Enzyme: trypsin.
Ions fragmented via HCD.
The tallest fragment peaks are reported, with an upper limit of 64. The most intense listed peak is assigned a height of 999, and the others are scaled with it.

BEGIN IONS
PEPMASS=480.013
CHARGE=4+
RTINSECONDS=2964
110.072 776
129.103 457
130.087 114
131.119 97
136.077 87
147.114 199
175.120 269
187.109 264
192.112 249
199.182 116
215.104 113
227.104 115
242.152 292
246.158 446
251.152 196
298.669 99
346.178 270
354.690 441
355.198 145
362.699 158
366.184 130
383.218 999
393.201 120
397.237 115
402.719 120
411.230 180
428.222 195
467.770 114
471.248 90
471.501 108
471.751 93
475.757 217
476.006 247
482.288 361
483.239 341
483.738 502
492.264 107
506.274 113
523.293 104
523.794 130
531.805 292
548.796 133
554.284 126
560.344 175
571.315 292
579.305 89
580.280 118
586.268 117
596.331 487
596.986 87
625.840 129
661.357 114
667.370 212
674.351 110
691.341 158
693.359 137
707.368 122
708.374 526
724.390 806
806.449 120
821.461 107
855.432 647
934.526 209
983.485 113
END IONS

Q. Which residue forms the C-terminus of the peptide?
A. R = arginine.

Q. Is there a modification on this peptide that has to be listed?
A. No, none to report.

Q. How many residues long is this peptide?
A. 17 residues.

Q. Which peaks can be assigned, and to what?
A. 175.120 y(1) +R, 246.158 y(2) +A, 383.218 y(3) +H, 192.112 y(3)^2, 482.288 y(4) +V, 596.331 y(5) +N, 298.669 y(5)^2, 667.370 y(6) +A, 724.390 y(7) +G, 362.699 y(7)^2, 855.432 y(8) +M, 428.222 y(8)^2, 983.485 y(9) +Q, 548.796 y(10)^2 +L, 596.986 y(16)^3, 571.315 b(5), 708.374 b(6) +H, 354.690 b(6)^2, 821.461 b(7) +L, 411.230 b(7)^2, 467.770 b(8)^2 +L, 531.805 b(9)^2 +Q, 625.840 b(11)^2 +MG, 661.357 b(12)^2 +A, 579.305 y(5)-NH3, 707.368 y(7)-NH3, 483.738 y(9)-NH3^2, 227.104 b(2)-NH3, 554.284 b(5)-NH3, 691.341 b(6)-NH3, 346.178 b(6)-NH3^2, 402.719 b(7)-NH3^2, 523.293 b(9)-NH3^2, 475.757 precursor-NH3^4, 187.109 internal-DV-CO, 215.104 internal-DV, 242.152 internal-LQ, 251.152 internal-HL, 110.072 imm. H, 476.006 precursor-NH3^4 iso1, 523.794 b(9)-NH3^2 iso1

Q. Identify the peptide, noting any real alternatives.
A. KDVVEHLLQMGANVHAR (99%)

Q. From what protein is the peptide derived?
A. Poly [ADP-ribose] polymerase tankyrase-1 (TNKS, O95271), residues 229 to 245.